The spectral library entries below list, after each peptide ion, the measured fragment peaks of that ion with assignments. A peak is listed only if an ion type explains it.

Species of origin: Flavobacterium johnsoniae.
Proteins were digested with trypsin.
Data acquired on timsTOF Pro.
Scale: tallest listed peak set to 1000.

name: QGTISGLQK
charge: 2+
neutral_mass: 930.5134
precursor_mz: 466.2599
275.175, 76 y2 / 445.279, 253 y4 / 470.233, 71 b5-NH3 /
515.284, 401 y5-NH3 / 526.262, 98 b6-H2O / 532.311, 1000 y5 /
639.348, 146 b7-H2O / 645.403, 311 y6 / 728.434, 62 y7-H2O /
746.437, 247 y7 / 767.404, 65 b8-H2O / 803.460, 154 y8
Reliability: 0.90

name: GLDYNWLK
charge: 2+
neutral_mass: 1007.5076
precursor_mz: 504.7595
393.139, 133 internal DYN / 446.278, 135 y3 / 495.758, 39 precursor-H2O++ /
560.318, 230 y4 / 563.251, 38 b5 / 579.223, 79 internal DYNW /
723.382, 414 y5 / 820.411, 98 y6-H2O / 838.412, 1000 y6
Reliability: 0.99

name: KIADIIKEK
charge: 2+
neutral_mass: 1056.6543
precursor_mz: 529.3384
224.175, 47 b2-H2O / 242.183, 47 b2 / 258.149, 79 y2-H2O /
276.155, 101 y2 / 295.207, 37 b3-H2O / 355.270, 64 internal IIK /
387.222, 42 y3-NH3 / 404.251, 167 y3 / 428.248, 65 b4 /
517.333, 144 y4 / 520.329, 116 precursor-H2O++ / 541.338, 106 b5 /
630.416, 85 y5 / 654.422, 44 b6 / 745.444, 232 y6 /
816.487, 1000 y7 / 911.558, 35 b8 / 929.565, 330 y8
Reliability: 0.99